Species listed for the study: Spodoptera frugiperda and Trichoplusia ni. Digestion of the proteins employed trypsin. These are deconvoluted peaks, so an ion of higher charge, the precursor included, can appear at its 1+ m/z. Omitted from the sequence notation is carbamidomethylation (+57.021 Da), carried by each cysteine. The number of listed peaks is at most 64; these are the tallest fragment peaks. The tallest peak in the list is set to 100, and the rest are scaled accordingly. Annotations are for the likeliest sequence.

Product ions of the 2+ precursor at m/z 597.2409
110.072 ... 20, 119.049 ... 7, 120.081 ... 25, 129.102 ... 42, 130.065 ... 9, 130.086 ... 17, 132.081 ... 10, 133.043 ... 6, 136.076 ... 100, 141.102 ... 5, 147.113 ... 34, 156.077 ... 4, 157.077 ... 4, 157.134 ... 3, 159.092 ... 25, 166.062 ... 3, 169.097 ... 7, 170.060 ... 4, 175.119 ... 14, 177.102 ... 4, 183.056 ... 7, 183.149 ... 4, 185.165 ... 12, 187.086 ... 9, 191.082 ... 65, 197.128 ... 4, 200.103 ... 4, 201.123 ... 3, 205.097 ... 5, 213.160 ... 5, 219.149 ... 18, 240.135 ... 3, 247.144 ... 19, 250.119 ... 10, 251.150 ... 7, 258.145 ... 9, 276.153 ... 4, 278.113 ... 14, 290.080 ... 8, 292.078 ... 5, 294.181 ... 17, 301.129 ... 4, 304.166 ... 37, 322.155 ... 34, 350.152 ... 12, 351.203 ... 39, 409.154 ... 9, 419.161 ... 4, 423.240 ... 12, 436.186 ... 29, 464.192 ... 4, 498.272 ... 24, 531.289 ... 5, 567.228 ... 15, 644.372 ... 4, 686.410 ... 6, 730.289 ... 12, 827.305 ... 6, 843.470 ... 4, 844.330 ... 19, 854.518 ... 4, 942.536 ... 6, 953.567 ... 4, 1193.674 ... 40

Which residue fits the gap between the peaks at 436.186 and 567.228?
Here the gap is 131.042, a match for methionine (M) with its residue mass of 131.040.

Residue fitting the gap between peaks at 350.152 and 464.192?
It works out to 114.040, which fits asparagine (N) (residue mass 114.043).

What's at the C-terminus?
Lysine, i.e. K.

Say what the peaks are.
y1-H2O = 129.10, y1-NH3 = 130.09, imm(C(cam)) = 133.04, imm(Y) = 136.08, y1 = 147.11, imm(W) = 159.09, y2-H2O = 258.15, y2 = 276.15, a2 = 322.16, b2 = 350.15, int NYM = 409.15, y3-NH3 = 419.16, y3 = 436.19, b3 = 464.19, y4 = 567.23, y5 = 730.29, y6-NH3 = 827.31, y6 = 844.33

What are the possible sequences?
YWNYMCEK (high)

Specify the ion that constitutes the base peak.
Ion: imm(Y). m/z: 136.076. Corresponds to the immonium ion of tyrosine.

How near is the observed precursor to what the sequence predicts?
Using the theoretical m/z of 597.2414, one obtains an error of -0.8 ppm.

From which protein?
Protein farnesyltransferase/geranylgeranyltransferase type-1 subunit alpha (SFRICE_002686, A0A2H1VFD7, Spodoptera frugiperda), residues 305 to 312; it is shared, with other genes numbering 1.

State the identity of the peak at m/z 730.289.
The ion y5 gives the peak at m/z 730.289; it corresponds to the last 5 residues (YMCEK), charge 1+.